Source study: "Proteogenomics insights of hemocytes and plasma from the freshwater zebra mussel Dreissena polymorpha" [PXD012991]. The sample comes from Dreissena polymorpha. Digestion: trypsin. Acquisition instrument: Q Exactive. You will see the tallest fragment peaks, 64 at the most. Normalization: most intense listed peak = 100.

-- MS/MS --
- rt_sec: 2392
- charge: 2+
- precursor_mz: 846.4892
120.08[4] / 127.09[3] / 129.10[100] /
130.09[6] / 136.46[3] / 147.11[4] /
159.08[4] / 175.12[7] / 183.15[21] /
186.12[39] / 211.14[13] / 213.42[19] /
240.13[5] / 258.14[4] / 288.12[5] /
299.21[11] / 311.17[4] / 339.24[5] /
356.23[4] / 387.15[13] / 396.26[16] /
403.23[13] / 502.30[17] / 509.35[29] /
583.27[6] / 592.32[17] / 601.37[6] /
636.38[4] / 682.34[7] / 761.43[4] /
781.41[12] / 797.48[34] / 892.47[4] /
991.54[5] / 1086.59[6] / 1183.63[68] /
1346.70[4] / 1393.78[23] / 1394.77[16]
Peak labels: 129.10 y1-18, 130.09 y1-17, 147.11 y1, 183.15 int PI-28, 186.12 int GK, 211.14 int PI, 258.14 y2-17, 299.21 b3, 339.24 int KPI, 387.15 int PSSD, 396.26 b4, 403.23 y4, 502.30 y5, 509.35 b5, 583.27 int PSSDPV, 592.32 y12^2, 601.37 y6, 636.38 b13-18^2, 761.43 y15^2, 797.48 y8, 1086.59 y11, 1183.63 y12, 1393.78 y14
ID: LGKPIPSSDPVVVGAQK
Probability: 0.99
PTMs: none | Calculated mass: 1690.9618 Da | Precursor error: +1.2 ppm | Bonds covered: 10 of 16 | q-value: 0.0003 | Source protein: DZF domain-containing protein (DPMN_110979, A0A9D4QNK2) | Observed mass: 1690.964 Da | Order taken from the database: L1-G2, S7-D9, P10-V11, G14-Q16